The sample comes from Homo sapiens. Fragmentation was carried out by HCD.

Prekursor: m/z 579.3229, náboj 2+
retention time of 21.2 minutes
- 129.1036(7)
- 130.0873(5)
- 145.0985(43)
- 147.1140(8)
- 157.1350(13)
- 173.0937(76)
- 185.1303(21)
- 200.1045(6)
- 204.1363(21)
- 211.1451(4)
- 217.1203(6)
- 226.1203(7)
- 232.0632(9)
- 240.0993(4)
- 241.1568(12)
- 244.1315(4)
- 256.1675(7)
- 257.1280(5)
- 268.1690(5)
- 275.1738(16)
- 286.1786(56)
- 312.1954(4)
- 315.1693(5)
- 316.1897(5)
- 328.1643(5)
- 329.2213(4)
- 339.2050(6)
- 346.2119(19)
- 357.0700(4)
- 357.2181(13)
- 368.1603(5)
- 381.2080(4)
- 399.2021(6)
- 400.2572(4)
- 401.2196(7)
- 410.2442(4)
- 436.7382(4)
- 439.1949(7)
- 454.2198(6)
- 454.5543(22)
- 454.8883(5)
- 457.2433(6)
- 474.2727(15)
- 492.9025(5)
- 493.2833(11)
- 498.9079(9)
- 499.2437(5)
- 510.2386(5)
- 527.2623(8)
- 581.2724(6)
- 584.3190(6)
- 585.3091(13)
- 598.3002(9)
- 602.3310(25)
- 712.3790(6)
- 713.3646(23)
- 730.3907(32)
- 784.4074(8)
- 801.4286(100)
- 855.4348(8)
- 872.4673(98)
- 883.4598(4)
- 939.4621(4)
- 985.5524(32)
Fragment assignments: 147.1140 [y1] | 204.1363 [y2] | 275.1738 [y3] | 346.2119 [y4] | 474.2727 [y5] | 602.3310 [y6] | 730.3907 [y7] | 801.4286 [y8] | 401.2196 [y8++] | 872.4673 [y9] | 436.7382 [y9++] | 985.5524 [y10] | 493.2833 [y10++] | 173.0937 [b2] | 286.1786 [b3] | 357.2181 [b4] | 129.1036 [y1-H2O] | 130.0873 [y1-NH3] | 457.2433 [y5-NH3] | 585.3091 [y6-NH3] | 713.3646 [y7-NH3] | 784.4074 [y8-NH3] | 855.4348 [y9-NH3] | 268.1690 [b3-H2O] | 339.2050 [b4-H2O] | 410.2442 [b5-H2O] | 145.0985 [a2] | 329.2213 [a4] | 157.1350 [AL-CO internal] | 185.1303 [AL internal] | 200.1045 [AQ internal] | 256.1675 [ALA internal] | 257.1280 [QQ internal] | 328.1643 [AQQ internal] | 399.2021 [AAQQ internal]
What it could be:
1. TALAAQQQAAGK: 99%
Elemental formula: C48H84N16O17; Monoisotopic mass: 1156.6200 Da; Error: +9.7 ppm; Protein match: Synapse-associated protein 1 (SYAP1, Q96A49); Location: 216-227; Observed mass: 1156.631 Da; Order not shown by the fragments: T1-A2